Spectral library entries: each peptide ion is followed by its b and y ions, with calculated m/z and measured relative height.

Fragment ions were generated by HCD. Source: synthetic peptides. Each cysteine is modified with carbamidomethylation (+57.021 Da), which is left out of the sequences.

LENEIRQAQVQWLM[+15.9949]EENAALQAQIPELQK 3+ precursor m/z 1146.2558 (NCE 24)
147.113	3	y1
275.171	6	y2
388.255	6	y3
486.219	1	b4
517.298	2	y4
614.351	100	y5
655.347	3	b11^2
727.435	15	y6
748.386	5	b12^2
755.405	3	b6
804.928	2	b13^2
855.493	11	y7
878.446	2	b14^2
883.463	2	b7
914.959	2	y16^2
926.531	19	y8
942.967	3	b15^2
954.500	5	b8
971.501	1	y17^2
1007.489	3	b16^2
1054.589	18	y9
1064.510	3	b17^2
1064.541	3	y18^2
1082.559	8	b9
1100.029	10	b18^2
1128.570	6	y19^2
1135.547	9	b19^2
1167.673	14	y10
1181.627	12	b10
1192.089	6	b20^2
1238.710	14	y11
1256.118	3	b21^2
1291.637	4	b22^2
1309.686	13	b11
1355.666	5	b23^2
1412.208	9	b24^2
1423.790	5	y13
1495.765	4	b12
1552.833	2	y14
1608.849	4	b13
1681.875	2	y15

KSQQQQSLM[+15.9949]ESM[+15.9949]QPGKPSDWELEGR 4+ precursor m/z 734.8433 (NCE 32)
175.119	5	y1
181.095	2	y3^2
216.134	5	b2
232.140	23	y2
300.659	7	b5^2
344.193	6	b3
361.183	10	y3
364.688	6	b6^2
408.204	17	b7^2
472.251	8	b4
474.267	24	y4
538.264	3	b9^2
544.754	16	y9^2
600.310	16	b5
603.310	17	y5
608.801	5	y10^2
637.312	6	y11^2
646.301	3	b11^2
670.296	4	y17^3
678.319	3	b18^3
685.839	53	y12^2
728.369	19	b6
749.868	3	y13^2
789.389	32	y6
815.401	26	b7
823.386	15	y14^2
859.397	2	b22^3
866.902	22	y15^2
904.416	7	y7
921.418	2	b24^3
928.485	21	b8
931.423	18	y16^2
973.459	22	b17^2
991.448	9	y8
1004.941	19	y17^2
1061.483	3	y18^2
1075.520	5	b9
1088.501	100	y9
1104.999	4	y19^2
1204.563	5	b10
1216.596	2	y10
1273.617	6	y11
1291.595	2	b11
1370.670	29	y12
1438.630	2	b12

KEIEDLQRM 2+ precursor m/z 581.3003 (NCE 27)
150.058	1	y1
258.145	10	b2
306.159	4	y2
371.229	14	b3
434.218	8	y3
500.271	5	b4
506.775	14	b8^2
517.253	1	y8^2
547.302	27	y4
615.298	10	b5
662.329	25	y5
728.383	4	b6
791.372	52	y6
856.441	3	b7
904.456	100	y7
1033.498	88	y8

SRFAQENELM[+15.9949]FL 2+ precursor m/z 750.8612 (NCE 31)
132.102	5	y1
244.140	9	b2
279.170	66	y2
426.206	24	y3
462.246	6	b4
481.720	30	b8^2
538.262	6	b9^2
590.305	21	b5
611.780	6	b10^2
719.347	39	b6
833.390	21	b7
962.433	100	b8
1075.517	62	b9
1222.552	67	b10

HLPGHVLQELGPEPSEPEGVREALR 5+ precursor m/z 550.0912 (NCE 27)
175.119	1	y1
251.150	13	b2
252.150	1	b7^3
271.645	1	b5^2
321.180	2	b6^2
337.851	1	b9^3
342.861	2	y9^3
375.545	1	b10^3
377.722	2	b7^2
394.552	2	b11^3
400.741	2	y7^2
426.903	1	b12^3
441.751	7	b8^2
447.237	33	y12^3
465.262	1	y8^2
469.917	1	b13^3
506.272	29	b9^2
513.788	22	y9^2
522.602	5	y14^3
531.279	1	b15^3
541.609	1	y15^3
542.283	3	b5
562.814	9	b10^2
578.309	6	y10^2
591.325	49	b11^2
621.826	17	y11^2
622.318	10	y17^3
639.851	1	b12^2
641.352	2	b6
670.352	100	y12^2
704.373	9	b13^2
734.873	4	y13^2
754.436	2	b7
783.400	3	y14^2
800.474	1	y7
811.910	2	y15^2
882.494	1	b8
1011.537	2	b9
1124.621	1	b10
1181.643	1	b11